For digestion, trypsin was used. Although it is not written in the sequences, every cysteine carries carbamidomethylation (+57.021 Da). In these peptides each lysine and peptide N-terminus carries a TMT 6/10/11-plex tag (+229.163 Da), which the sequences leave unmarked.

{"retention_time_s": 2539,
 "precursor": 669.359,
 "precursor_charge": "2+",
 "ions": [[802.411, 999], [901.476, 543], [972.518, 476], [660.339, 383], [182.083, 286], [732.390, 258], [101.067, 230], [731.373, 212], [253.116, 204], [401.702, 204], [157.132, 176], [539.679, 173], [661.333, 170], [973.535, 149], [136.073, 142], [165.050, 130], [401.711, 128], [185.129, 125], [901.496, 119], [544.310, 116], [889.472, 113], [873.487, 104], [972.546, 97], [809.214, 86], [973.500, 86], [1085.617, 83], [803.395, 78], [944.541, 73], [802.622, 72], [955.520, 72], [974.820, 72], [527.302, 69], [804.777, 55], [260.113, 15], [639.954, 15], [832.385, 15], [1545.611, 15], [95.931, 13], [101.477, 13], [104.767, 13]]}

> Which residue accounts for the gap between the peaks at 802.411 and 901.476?
A residue mass of 99.068, that of valine (V), matches the observed gap of 99.065.

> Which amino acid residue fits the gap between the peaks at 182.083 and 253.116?
The gap is 71.033, which matches alanine (A), residue mass 71.037.

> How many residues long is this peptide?
Residues: 11.

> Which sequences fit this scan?
#1 EVSDAAVALAY: near certain

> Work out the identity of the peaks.
immonium Y at 136.073, internal-AL-CO at 157.132, y1+ at 182.083, internal-AL at 185.129, y2+ at 253.116, b3-H2O+ at 527.302, b4+ at 660.339, b5+ at 731.373, b6+ at 802.411, a7+ at 873.487, b7+ at 901.476, b8+ at 972.518, b9+ at 1085.617

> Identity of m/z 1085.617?
What appears at m/z 1085.617 is b9+, namely the first 9 residues (EVSDAAVAL), charge 1+.

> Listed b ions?
b4, b5, b6, b7, b8 and b9.

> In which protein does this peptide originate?
RAP domain-containing protein (HaLaN_12463, A0A699ZB59, Haematococcus lacustris), residues 33 to 43.